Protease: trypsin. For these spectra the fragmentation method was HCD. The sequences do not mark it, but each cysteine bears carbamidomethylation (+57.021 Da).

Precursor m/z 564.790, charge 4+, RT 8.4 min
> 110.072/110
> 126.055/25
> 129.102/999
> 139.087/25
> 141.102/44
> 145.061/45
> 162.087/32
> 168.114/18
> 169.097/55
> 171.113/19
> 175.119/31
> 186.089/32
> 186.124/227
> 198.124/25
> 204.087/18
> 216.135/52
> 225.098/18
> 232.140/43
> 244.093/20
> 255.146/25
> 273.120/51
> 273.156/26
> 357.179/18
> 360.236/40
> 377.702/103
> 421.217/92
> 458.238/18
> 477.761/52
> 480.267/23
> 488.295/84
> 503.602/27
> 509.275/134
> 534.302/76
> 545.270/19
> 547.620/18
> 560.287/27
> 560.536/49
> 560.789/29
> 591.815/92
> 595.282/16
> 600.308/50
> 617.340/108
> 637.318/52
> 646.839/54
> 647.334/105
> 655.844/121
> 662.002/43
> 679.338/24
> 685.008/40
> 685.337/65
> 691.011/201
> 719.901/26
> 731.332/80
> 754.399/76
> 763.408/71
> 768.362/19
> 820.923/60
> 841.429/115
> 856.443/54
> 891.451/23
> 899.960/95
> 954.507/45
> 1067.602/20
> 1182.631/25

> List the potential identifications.
GKSGQSADSKQDLLSHEQKGR
Confidence in the match: 0.99

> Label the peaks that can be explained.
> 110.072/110 immonium H
> 126.055/25 ?
> 129.102/999 ?
> 139.087/25 ?
> 141.102/44 ?
> 145.061/45 internal-SG
> 162.087/32 ?
> 168.114/18 b2-H2O
> 169.097/55 b2-NH3
> 171.113/19 ?
> 175.119/31 y1
> 186.089/32 internal-GQ
> 186.124/227 b2
> 198.124/25 internal-KS-H2O
> 204.087/18 ?
> 216.135/52 internal-KS
> 225.098/18 internal-SH
> 232.140/43 y2
> 244.093/20 internal-QD
> 255.146/25 b3-H2O
> 273.120/51 internal-SGQ
> 273.156/26 b3
> 357.179/18 internal-QDL
> 360.236/40 y3
> 377.702/103 y6++
> 421.217/92 y7++
> 458.238/18 b5
> 477.761/52 y8++
> 480.267/23 y12+++
> 488.295/84 y4
> 503.602/27 ?
> 509.275/134 y13+++
> 534.302/76 y9++
> 545.270/19 b6
> 547.620/18 y14+++
> 560.287/27 precursor-H2O++++
> 560.536/49 precursor-NH3++++
> 560.789/29 precursor-NH3++++ isotope
> 591.815/92 y10++
> 595.282/16 b12++
> 600.308/50 y16+++
> 617.340/108 y5
> 637.318/52 ?
> 646.839/54 y11-H2O++
> 647.334/105 y11-NH3++
> 655.844/121 y11++
> 662.002/43 y18+++
> 679.338/24 ?
> 685.008/40 ?
> 685.337/65 ?
> 691.011/201 y19+++
> 719.901/26 y12++
> 731.332/80 b8
> 754.399/76 y6
> 763.408/71 y13++
> 768.362/19 ?
> 820.923/60 y14++
> 841.429/115 y7
> 856.443/54 y15++
> 891.451/23 y16-NH3++
> 899.960/95 y16++
> 954.507/45 y8
> 1067.602/20 y9
> 1182.631/25 y10

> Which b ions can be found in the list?
b2, b3, b5, b6, b8 and b12.

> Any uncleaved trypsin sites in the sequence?
3, after K2, K10 and K19.